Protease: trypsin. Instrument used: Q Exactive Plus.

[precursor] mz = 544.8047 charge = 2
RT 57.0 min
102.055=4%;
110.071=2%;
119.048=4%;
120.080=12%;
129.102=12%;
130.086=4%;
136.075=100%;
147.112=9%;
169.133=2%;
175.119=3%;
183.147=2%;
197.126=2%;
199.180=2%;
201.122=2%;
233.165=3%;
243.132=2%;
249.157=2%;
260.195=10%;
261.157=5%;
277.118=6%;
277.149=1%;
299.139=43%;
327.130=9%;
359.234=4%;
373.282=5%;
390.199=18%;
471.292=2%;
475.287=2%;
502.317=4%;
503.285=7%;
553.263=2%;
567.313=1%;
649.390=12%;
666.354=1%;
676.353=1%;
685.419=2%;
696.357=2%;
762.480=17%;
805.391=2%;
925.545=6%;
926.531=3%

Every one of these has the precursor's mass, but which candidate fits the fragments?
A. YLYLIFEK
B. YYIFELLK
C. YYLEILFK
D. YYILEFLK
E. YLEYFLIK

B, namely YYIFELLK.

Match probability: 99%
Matched peaks:
y1 147.112
y2 260.195
y3 373.282
y4 502.317
y5 649.390
y6 762.480
y7 925.545
b2 327.130
y1-H2O 129.102
y1-NH3 130.086
a2 299.139
internal IF-CO 233.165
internal EL 243.132
internal IF 261.157
internal FE 277.118
internal IFE 390.199
internal IFEL 503.285
internal YIFE 553.263
immonium E 102.055
immonium F 120.080
immonium Y 136.075